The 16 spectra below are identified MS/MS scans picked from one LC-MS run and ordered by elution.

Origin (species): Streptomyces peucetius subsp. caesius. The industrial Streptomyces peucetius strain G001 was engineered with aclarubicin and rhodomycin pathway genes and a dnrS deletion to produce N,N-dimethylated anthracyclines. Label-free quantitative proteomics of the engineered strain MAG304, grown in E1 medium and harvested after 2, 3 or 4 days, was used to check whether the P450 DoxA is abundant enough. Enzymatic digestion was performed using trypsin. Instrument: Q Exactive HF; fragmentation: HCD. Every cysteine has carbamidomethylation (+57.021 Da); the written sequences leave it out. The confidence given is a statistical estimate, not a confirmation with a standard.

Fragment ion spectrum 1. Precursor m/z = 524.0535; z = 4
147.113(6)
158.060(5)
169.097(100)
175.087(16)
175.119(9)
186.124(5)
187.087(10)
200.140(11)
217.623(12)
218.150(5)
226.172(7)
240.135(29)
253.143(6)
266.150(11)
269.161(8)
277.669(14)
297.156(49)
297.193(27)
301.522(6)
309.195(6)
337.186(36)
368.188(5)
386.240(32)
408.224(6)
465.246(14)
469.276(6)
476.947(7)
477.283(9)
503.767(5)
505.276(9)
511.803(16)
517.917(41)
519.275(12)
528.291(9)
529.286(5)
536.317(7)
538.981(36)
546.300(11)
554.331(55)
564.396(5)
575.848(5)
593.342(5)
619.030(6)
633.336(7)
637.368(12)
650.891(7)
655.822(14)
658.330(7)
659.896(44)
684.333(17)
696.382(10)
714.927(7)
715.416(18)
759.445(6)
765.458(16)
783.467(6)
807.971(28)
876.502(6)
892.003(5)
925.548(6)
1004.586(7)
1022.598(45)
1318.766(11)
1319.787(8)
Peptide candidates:
  AAPAPAPAQPAKPAATKPAPAAK - 98%
Chemical formula: C95H157N27O26
Monoisotopic mass: 2092.1793 Da
Explained intensity: 69%
Peak identities: int AP (169.097), y6 (554.331), int PAQ (297.156), y11 (1022.598), y14^2 (659.896), int APAP (337.186), y17^3 (538.981), y4 (386.240), b3 (240.135), y17^2 (807.971), int PAK (297.193), y15-NH3^2 (715.416), y11^2 (511.803), y8-H2O (765.458), y6^2 (277.669), int PAPAQ (465.246), int PAP (266.150), y2-H2O (200.140), int PAPAPA (505.276), int PAKPAA (536.317), y14-H2O^2 (650.891), y11-H2O (1004.586), y15-H2O^2 (714.927), b5 (408.224), y8 (783.467), y16^2 (759.445), y1 (147.113), y10 (925.548), int PAATK (469.276), int PAQPAK (593.342), y2 (218.150), y12^2 (575.848)

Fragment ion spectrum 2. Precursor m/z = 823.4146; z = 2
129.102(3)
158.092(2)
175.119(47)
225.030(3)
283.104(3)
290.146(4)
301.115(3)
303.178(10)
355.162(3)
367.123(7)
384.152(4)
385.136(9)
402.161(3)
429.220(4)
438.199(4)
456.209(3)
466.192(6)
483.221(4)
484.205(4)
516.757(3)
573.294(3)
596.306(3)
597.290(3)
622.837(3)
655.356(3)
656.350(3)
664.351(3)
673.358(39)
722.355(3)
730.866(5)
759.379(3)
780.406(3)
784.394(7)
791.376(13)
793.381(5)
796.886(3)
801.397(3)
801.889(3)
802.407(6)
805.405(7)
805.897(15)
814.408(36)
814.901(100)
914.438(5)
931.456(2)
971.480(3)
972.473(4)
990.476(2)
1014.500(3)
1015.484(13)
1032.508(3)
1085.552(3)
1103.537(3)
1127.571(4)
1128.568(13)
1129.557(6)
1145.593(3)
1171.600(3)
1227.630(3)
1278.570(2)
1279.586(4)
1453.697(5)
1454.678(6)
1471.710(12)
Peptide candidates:
  QGDTVLTEEQVRDR - 99%
Chemical formula: C66H112N22O27
Monoisotopic mass: 1644.8067 Da
Explained intensity: 76%
Peak identities: p-NH3^2 (814.901), y1 (175.119), y11^2 (673.358), p-H2O^2 (814.408), y8-NH3 (1015.484), y9-NH3 (1128.568), b13 (1471.710), b4-NH3 (385.136), y6-H2O (784.394), b13-NH3 (1454.678), y6 (802.407), y7-NH3 (914.438), b13-H2O (1453.697), y12^2 (730.866), b4-H2O (384.152), b5-NH3 (484.205), b5-H2O (483.221), y9-H2O (1127.571), y2 (290.146), y3-NH3 (429.220), b3-H2O (283.104), y9^2 (573.294), y9 (1145.593), y8 (1032.508), b3 (301.115), y8^2 (516.757), y11-H2O^2 (664.351), y13^2 (759.379), y10^2 (622.837), y10-NH3 (1227.630), b4 (402.161), y5-NH3 (656.350), b6-H2O (596.306), y12-NH3^2 (722.355), b6-NH3 (597.290), y5-H2O (655.356), y8-H2O (1014.500), y7 (931.456), a2 (158.092)

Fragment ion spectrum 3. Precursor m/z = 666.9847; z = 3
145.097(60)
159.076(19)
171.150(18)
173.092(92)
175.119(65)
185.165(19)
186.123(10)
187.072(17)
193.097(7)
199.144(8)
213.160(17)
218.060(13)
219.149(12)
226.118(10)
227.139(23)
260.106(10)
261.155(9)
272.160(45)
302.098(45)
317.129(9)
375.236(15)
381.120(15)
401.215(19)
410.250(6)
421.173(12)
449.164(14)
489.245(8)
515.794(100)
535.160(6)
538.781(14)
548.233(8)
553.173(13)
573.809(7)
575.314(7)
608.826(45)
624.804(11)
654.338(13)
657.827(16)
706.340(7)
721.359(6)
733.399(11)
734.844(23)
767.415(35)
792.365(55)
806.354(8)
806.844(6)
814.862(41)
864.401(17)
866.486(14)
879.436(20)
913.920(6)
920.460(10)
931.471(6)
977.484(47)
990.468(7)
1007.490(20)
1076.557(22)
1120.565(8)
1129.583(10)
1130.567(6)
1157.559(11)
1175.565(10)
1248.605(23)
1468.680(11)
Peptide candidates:
  TAVVCGYGDVGKGCAESLR - 99%
Chemical formula: C82H135N25O29S2
Monoisotopic mass: 1997.9299 Da
Explained intensity: 52%
Peak identities: b2 (173.092), y1 (175.119), a2 (145.097), y7 (792.365), y9 (977.484), b3 (272.160), y15^2 (814.862), y14^2 (734.844), y12 (1248.605), y10 (1076.557), int VV-CO (171.150), y16^2 (864.401), int CGY (381.120), y3 (375.236), y10^2 (538.781), int CG (218.060), y12^2 (624.804), y14 (1468.680), y8 (920.460), int GK (186.123), int VC (260.106), int VCG (317.129), y9^2 (489.245), y15-NH3^2 (806.354), int VV (199.144), y13^2 (706.340), y5 (575.314), y17^2 (913.920)

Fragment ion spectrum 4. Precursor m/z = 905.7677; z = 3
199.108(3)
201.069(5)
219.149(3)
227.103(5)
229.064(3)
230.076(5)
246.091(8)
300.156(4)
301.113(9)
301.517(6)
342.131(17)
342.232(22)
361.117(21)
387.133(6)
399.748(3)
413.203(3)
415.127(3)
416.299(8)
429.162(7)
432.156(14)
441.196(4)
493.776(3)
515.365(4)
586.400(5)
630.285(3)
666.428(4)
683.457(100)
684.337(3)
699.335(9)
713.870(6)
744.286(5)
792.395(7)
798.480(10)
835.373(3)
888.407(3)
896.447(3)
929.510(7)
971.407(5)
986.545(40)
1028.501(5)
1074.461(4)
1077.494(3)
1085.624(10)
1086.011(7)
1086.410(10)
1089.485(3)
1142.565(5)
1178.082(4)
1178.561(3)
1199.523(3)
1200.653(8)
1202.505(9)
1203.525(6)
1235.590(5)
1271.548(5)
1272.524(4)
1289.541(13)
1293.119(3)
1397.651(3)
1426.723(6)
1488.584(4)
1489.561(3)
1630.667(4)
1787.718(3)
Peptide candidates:
  MNDAIDEREQSPEDVGMDPAVLKR - 99%
Chemical formula: C111H183N33O42S2
Monoisotopic mass: 2714.2640 Da
Explained intensity: 80%
Peak identities: y6 (683.457), y9 (986.545), y6^2 (342.232), b3 (361.117), int PED (342.131), b4 (432.156), b11 (1289.541), y10 (1085.624), y7 (798.480), int NDA (301.113), b10 (1202.505), b2 (246.091), y11 (1200.653), y3 (416.299), y8 (929.510), y19^2 (1086.011), int SPED (429.162), y13^2 (713.870), y13 (1426.723), b11-H2O (1271.548), y5 (586.400), int PE (227.103), y18^2 (1028.501), y22^2 (1235.590), int ND (230.076), y20^2 (1142.565), int PEDV (441.196), int DAI (300.156), b14 (1630.667), y4 (515.365), y6-NH3 (666.428), y21^2 (1178.082), b11-NH3 (1272.524), b9 (1074.461), b4-NH3 (415.127), y7^2 (399.748), y9^2 (493.776), int PE-CO (199.108), b2-NH3 (229.064), y19-NH3^2 (1077.494)

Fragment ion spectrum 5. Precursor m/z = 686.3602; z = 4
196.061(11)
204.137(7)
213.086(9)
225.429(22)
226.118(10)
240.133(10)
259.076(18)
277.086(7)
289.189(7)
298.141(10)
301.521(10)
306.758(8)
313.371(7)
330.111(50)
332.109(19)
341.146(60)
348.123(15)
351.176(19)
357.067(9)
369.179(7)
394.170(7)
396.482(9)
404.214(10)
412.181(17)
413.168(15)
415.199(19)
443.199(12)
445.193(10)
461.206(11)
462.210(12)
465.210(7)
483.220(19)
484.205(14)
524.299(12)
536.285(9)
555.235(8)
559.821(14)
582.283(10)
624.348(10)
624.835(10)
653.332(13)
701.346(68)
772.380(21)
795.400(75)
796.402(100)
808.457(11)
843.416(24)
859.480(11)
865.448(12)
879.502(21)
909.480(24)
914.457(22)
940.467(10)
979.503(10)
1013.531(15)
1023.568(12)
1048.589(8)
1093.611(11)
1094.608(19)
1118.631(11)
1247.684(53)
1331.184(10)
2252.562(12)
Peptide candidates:
  LGVGVRPEAPAAEPGADAAVAAAPAEDAAK - 90%
Chemical formula: C118H192N34O41
Monoisotopic mass: 2741.3984 Da
Explained intensity: 44%
Peak identities: y7 (701.346), int PGAD (341.146), b13 (1247.684), y9 (843.416), y10 (914.457), b9 (879.502), y8 (772.380), y7^2 (351.176), int PGADAA (483.220), int PGADA (412.181), int PAED (413.168), y11 (1013.531), b12^2 (559.821), int PAEDA (484.205), b11^2 (524.299), b19^2 (865.448), b8 (808.457), b12 (1118.631), b13^2 (624.348), int PEA (298.141), y4 (404.214), int APA (240.133), int PGA (226.118), int EAPA (369.179), y3 (289.189)

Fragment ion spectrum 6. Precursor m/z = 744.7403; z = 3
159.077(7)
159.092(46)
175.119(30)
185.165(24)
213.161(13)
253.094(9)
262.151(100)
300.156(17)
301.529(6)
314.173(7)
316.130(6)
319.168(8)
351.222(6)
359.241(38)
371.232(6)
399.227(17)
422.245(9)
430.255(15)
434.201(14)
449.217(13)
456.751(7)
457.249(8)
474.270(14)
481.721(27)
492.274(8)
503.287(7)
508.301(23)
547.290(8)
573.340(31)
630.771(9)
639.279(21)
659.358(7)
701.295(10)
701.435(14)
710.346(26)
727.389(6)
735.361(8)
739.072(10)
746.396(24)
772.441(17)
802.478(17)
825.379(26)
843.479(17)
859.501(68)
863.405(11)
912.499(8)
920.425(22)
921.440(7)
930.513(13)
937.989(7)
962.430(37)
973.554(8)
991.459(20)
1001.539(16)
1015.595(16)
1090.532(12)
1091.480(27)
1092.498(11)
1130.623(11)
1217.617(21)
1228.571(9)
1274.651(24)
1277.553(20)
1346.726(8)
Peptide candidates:
  YERPLLASATDGVGTKVDIAR - 99%
Chemical formula: C97H162N28O32
Monoisotopic mass: 2231.1910 Da
Explained intensity: 43%
Peak identities: y8 (859.501), y3 (359.241), y5 (573.340), y1 (175.119), b12 (1274.651), y10^2 (508.301), b11 (1217.617), b6 (772.441), y7 (802.478), b7 (843.479), y10 (1015.595), b9 (1001.539), y8^2 (430.255), y4 (474.270), y6 (701.435), b8 (930.513), b3 (449.217), y11 (1130.623), p-NH3^3 (739.072), b7^2 (422.245), b9-H2O^2 (492.274), a9 (973.554), y4-NH3 (457.249), b8-H2O (912.499), b8-H2O^2 (456.751), b5 (659.358), int AS (159.077), y6^2 (351.222)
Further peaks fit a co-eluting peptide: ADLVVAGPGQFDSGR, charge 2, m/z 744.88; its peaks: b3 (300.156), b4 (399.227), y4 (434.201), y8 (863.405), y9 (920.425), y10 (991.459), y11 (1090.532)

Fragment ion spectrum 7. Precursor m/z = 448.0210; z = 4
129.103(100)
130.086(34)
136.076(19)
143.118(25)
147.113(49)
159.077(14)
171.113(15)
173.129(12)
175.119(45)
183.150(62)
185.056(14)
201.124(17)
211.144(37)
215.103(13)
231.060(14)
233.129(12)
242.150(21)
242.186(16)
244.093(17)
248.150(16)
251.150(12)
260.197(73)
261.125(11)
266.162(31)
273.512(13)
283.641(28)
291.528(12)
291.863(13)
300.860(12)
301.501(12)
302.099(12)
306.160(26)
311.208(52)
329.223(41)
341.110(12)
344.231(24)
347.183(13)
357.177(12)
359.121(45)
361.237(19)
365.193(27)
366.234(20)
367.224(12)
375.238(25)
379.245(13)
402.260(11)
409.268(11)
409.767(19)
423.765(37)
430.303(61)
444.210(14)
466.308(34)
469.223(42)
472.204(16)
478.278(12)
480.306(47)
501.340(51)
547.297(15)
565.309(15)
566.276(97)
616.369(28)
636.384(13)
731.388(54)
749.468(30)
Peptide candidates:
  HKIEKLPLVDDAGILK - 99%
Chemical formula: C82H141N21O23
Monoisotopic mass: 1788.0509 Da
Explained intensity: 48%
Peak identities: y1-H2O (129.103), y2 (260.197), y4 (430.303), y7 (731.388), y5 (501.340), y1 (147.113), b8^2 (480.306), int DDAG (359.121), b7^2 (423.765), y1-NH3 (130.086), b2 (266.162), b6 (749.468), y6 (616.369), b6^2 (375.238), int AGI (242.150), b6-H2O^2 (366.234), b3-H2O (361.237), int DAG (244.093), b2-H2O (248.150), y2-H2O (242.186), b5 (636.384), b3 (379.245), int DAGI (357.177), int DDA (302.099)

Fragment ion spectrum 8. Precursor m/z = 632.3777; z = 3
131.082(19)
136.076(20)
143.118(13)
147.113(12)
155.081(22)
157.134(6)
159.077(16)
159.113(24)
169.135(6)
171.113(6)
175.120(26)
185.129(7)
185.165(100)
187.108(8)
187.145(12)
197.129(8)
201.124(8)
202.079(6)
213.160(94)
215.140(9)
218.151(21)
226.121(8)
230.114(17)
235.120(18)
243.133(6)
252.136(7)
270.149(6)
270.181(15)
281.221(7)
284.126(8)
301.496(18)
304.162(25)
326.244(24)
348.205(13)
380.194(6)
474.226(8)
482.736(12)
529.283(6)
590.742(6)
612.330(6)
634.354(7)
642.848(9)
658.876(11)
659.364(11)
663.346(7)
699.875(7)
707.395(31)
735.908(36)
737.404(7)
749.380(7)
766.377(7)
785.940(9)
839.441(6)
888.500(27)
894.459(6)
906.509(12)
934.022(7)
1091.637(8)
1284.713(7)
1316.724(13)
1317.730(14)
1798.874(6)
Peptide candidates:
  IVLVGPPGAGKGTQAAFLAK - 90%
Chemical formula: C88H147N23O23
Monoisotopic mass: 1894.1040 Da
Explained intensity: 58%
Peak identities: a2 (185.165), b2 (213.160), y16^2 (735.908), y15^2 (707.395), y9-H2O (888.500), b3 (326.244), int GP (155.081), y2 (218.151), int GT-CO (131.082), int TQ (230.114), int GT (159.077), int LVG (270.181), y14 isotope (1317.730), y14 (1316.724), y1 (147.113), y9 (906.509), y14^2 (658.876), y2-NH3 (201.124), int PGA (226.121), int LA (185.129), int GPP (252.136), int LA-CO (157.134), int PPGAG (380.194)

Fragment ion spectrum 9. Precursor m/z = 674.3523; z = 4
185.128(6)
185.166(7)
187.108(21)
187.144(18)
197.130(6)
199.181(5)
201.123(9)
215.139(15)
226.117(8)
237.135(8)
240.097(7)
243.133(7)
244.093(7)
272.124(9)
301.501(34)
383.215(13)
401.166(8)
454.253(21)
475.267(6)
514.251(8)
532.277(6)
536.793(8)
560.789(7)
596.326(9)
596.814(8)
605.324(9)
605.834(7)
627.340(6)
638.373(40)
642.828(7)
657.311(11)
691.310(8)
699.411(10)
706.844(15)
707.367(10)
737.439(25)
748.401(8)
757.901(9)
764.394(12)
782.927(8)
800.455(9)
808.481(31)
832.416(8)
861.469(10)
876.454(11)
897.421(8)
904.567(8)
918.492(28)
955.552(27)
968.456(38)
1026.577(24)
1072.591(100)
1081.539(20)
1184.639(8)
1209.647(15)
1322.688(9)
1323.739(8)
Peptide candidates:
  ILTHCNTGALVSGGEGTAFAVALAAHR - 85%
Chemical formula: C116H188N36O36S
Monoisotopic mass: 2693.3708 Da
Explained intensity: 35%
Peak identities: y6 (638.373), b9 (968.456), y8 (808.481), y9 (955.552), y7 (737.439), y10 (1026.577), y4 (454.253), b10 (1081.539), y3 (383.215), y16^2 (757.901), b8 (897.421), y12 (1184.639), int GGE (244.093), b10-H2O^2 (532.277), a2 (199.181)

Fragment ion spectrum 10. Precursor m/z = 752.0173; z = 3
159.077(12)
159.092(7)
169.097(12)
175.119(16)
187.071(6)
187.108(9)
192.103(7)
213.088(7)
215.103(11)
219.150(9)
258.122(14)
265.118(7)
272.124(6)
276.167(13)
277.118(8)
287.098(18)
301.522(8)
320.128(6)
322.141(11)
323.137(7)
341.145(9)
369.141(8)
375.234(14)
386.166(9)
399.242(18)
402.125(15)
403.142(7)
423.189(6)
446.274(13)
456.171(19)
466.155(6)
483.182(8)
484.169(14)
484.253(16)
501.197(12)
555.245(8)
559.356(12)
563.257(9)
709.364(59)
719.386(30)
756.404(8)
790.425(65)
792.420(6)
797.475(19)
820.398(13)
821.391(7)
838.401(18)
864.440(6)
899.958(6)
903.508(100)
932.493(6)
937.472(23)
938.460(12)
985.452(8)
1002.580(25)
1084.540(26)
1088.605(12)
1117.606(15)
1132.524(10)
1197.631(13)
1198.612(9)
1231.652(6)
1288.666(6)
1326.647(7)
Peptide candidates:
  TGYTGEDGFELFVEPQHAEK - 99%
Chemical formula: C101H144N24O35
Monoisotopic mass: 2253.0226 Da
Explained intensity: 23%
Peak identities: y6 (709.364), y9 (1084.540), y8 (937.472), y7 (838.401), y4 (484.253), y7-H2O (820.398), y10 (1197.631), b2 (159.077), b3 (322.141), int PQHAE (563.257), y7-NH3 (821.391), b4 (423.189)

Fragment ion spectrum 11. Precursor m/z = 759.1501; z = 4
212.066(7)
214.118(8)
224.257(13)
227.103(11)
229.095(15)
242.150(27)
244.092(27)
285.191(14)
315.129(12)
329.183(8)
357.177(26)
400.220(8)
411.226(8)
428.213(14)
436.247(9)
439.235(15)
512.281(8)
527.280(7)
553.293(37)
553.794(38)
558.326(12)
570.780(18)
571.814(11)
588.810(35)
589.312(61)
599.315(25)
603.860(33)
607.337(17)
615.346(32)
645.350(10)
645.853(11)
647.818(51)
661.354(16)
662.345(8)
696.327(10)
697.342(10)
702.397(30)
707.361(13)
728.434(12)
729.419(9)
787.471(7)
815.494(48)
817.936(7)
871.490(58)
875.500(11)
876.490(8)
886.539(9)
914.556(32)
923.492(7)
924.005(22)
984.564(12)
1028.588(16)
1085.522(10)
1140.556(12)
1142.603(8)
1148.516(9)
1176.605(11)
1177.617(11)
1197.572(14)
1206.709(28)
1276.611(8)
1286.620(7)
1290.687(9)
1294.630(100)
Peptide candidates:
  FGRLDILVNNAADGALVPGPEVTDSHLDK - 90%
Chemical formula: C133H213N37O44
Monoisotopic mass: 3032.5567 Da
Explained intensity: 43%
Peak identities: y12 (1294.630), b5 (589.312), y12^2 (647.818), b8 (914.556), b6 (702.397), int GAL (242.150), int ADG (244.092), int DGAL (357.177), y5 (599.315), y10^2 (570.780), b11^2 (607.337), b9 (1028.588), y11 (1197.572), int AADG (315.129), y10 (1140.556), b10^2 (571.814), y13^2 (697.342), y6-H2O (696.327), y12-H2O (1276.611), y4 (512.281)

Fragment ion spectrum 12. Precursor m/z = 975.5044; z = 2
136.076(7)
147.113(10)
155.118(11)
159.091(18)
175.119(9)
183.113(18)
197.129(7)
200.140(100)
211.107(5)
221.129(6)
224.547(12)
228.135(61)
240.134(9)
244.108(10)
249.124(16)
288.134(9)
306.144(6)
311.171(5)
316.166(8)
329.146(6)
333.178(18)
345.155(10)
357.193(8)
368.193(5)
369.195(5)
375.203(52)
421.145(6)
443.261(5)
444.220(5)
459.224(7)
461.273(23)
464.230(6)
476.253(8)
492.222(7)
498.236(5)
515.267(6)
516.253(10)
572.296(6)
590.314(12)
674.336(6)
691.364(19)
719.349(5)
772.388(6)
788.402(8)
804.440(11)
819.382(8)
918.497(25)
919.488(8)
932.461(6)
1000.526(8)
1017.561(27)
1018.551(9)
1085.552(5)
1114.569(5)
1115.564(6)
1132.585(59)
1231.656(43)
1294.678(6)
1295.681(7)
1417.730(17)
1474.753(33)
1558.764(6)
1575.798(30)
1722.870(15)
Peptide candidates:
  NLFTGWVDVNLTEKGEK - 99%
Chemical formula: C88H136N22O28
Monoisotopic mass: 1948.9894 Da
Explained intensity: 81%
Peak identities: a2 (200.140), b2 (228.135), y10 (1132.585), b3 (375.203), y11 (1231.656), y13 (1474.753), y14 (1575.798), y9 (1017.561), y8 (918.497), y4 (461.273), y6 (691.364), immonium W (159.091), y3 (333.178), y12 (1417.730), int FT (249.124), y15 (1722.870), y5 (590.314), y7 (804.440), int TGW (345.155), b5-NH3 (516.253), y1 (147.113), int GW (244.108), int FTG-H2O (288.134), b3-H2O (357.193), y14^2 (788.402), b4 (476.253), y9-NH3 (1000.526), b4-NH3 (459.224), int FTGW (492.222), int DVN (329.146), y10-NH3 (1115.564), int FT-CO (221.129), b5-H2O (515.267), y5-H2O (572.296), y14-NH3 (1558.764), y6-NH3 (674.336), int FTG (306.144), y4-H2O (443.261), y10-H2O (1114.569), b2-NH3 (211.107), b6 (719.349)

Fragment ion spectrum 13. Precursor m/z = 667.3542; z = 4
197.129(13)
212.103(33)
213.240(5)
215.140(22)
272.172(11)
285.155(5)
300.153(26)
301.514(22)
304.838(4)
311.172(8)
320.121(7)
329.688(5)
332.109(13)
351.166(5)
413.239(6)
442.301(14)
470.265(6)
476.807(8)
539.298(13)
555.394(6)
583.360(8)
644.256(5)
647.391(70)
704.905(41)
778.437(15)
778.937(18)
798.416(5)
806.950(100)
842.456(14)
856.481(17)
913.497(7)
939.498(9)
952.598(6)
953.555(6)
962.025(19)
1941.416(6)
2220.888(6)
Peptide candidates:
  GIEITDDPNVGFDGANVALLVGARPR - 90%
Chemical formula: C116H188N34O38
Monoisotopic mass: 2665.3824 Da
Explained intensity: 81%
Peak identities: y16^2 (806.950), y13^2 (647.391), y14^2 (704.905), int PN (212.103), b3 (300.153), int IT (215.140), y19^2 (962.025), y15^2 isotope (778.937), y17^2 (856.481), y15^2 (778.437), y5-NH3 (539.298), int IT-H2O (197.129), int TDD (332.109), y2 (272.172), y11^2 (583.360), int PNV (311.172), y9^2 (476.807), y18^2 (913.497), int GFD (320.121), y14^3 (470.265), y9 (952.598), b4 (413.239), int ANV (285.155)

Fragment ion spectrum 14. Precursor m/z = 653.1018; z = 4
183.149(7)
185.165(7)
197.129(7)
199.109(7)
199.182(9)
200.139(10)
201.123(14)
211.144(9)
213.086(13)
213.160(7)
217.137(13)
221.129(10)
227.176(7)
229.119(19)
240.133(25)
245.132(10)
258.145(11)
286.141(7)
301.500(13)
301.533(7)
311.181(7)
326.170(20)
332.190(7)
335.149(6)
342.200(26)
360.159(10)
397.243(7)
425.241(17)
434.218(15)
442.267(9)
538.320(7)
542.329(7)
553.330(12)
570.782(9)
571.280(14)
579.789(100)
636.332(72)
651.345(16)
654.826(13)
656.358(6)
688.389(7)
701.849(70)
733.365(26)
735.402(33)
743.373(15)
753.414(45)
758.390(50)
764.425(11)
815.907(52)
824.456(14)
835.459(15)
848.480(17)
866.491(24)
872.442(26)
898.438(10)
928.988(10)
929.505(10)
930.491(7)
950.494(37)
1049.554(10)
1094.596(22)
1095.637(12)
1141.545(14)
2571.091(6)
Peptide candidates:
  EAKPDLVLLDLMLPGRDGIEVCR - 90%
Chemical formula: C113H193N31O35S2
Monoisotopic mass: 2608.3717 Da
Explained intensity: 70%
Peak identities: y10^2 (579.789), y11^2 (636.332), y12^2 (701.849), y14^2 (815.907), y13^2 (758.390), b7 (753.414), b7-H2O (735.402), y6 (733.365), y15^2 (872.442), int LLD (342.200), b8 (866.491), int PDL (326.170), int DL (229.119), b8-H2O (848.480), b8-NH3^2 (425.241), y3 (434.218), y10-NH3 (1141.545), int DL-CO (201.123), int LM-CO (217.137), int PD (213.086), int DLM (360.159), int LM (245.132), int AK (200.139), y16^2 (928.988), int LP (211.144), int LL-CO (199.182), y10-H2O^2 (570.782), int PDLVL (538.320), int LP-CO (183.149), int PGR (311.181), int DGI (286.141), int LV (213.160), int LV-CO (185.165), b17-NH3^2 (930.491), int LL (227.176), y2 (335.149)

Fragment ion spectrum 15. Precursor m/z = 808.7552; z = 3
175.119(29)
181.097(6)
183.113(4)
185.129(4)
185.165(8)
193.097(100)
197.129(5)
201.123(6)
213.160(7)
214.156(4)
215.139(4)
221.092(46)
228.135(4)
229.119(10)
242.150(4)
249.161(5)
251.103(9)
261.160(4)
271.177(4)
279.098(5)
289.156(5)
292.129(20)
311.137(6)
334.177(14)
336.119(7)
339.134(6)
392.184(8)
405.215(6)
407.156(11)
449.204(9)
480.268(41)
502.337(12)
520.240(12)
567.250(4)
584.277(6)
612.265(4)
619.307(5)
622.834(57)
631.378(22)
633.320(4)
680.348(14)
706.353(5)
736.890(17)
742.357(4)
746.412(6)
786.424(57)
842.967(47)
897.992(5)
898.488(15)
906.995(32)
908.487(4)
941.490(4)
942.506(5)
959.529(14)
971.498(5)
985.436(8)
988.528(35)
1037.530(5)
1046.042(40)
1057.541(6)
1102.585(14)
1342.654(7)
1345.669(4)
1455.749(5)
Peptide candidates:
  GYLDYQIVIDAVDGRDELTLR - 99%
Chemical formula: C107H170N28O36
Monoisotopic mass: 2423.2333 Da
Explained intensity: 88%
Peak identities: a2 (193.097), y14^2 (786.424), y11^2 (622.834), y15^2 (842.967), b2 (221.092), y8^2 (480.268), y18^2 (1046.042), y17^2 (988.528), y16^2 (906.995), y1 (175.119), y5 (631.378), int YQ (292.129), y13^2 (736.890), y16-NH3^2 (898.488), y8 (959.529), y12^2 (680.348), y19^2 (1102.585), b3 (334.177), y4 (502.337), int LDYQ (520.240), int DYQ (407.156), int LD (229.119), b4 (449.204), int DY-CO (251.103), int IV-CO (185.165), int YLD (392.184), int IV (213.160), y12-NH3 (1342.654), y6 (746.412), int YQI (405.215), int LD-CO (201.123), y18-NH3^2 (1037.530), y16-H2O^2 (897.992), int LT-H2O (197.129), y8-NH3 (942.506), y13-NH3 (1455.749), int DY (279.098), int LT (215.139), int QI (242.150), y2-NH3 (271.177), int QI-CO (214.156), b5 (612.265)

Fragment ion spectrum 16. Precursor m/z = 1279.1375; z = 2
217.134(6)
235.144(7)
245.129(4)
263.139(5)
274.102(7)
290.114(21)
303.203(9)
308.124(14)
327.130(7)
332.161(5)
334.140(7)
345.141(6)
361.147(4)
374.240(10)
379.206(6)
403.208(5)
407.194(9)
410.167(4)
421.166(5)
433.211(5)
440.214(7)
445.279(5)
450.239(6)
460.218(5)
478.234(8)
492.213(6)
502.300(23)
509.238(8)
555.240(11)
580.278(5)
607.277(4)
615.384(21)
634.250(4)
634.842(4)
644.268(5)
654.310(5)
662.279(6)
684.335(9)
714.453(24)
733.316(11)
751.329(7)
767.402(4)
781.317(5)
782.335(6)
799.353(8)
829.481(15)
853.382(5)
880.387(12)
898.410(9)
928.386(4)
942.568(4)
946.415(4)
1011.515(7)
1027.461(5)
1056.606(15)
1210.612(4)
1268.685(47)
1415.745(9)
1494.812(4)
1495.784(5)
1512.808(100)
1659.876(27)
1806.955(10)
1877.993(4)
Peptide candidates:
  GSYVASDAFFPFPDNIDVLGAAGVK - 99%
Chemical formula: C119H173N27O36
Monoisotopic mass: 2556.2537 Da
Explained intensity: 81%
Peak identities: y15 (1512.808), y13 (1268.685), y16 (1659.876), y8 (714.453), y6 (502.300), b3-H2O (290.114), y7 (615.384), y9 (829.481), y11 (1056.606), b3 (308.124), b9-H2O (880.387), b8-H2O (733.316), int PDNID (555.240), y17 (1806.955), y4 (374.240), b4 (407.194), y14 (1415.745), int PFPDNI (684.335), y3 (303.203), b5 (478.234), b8 (751.329), int DAF (334.140), int YV-CO (235.144), int PDN (327.130), int PDNI (440.214), int ASD (274.102), a5 (450.239), int ASDA (345.141), int FP-CO (217.134), b7-H2O (662.279), y5 (445.279), b5-H2O (460.218), b10-H2O (1027.461), int PDNIDV (654.310), int YV (263.139), y15-NH3 (1495.784), int FP (245.129), y15-H2O (1494.812), y10 (942.568), y13^2 (634.842), y18 (1877.993)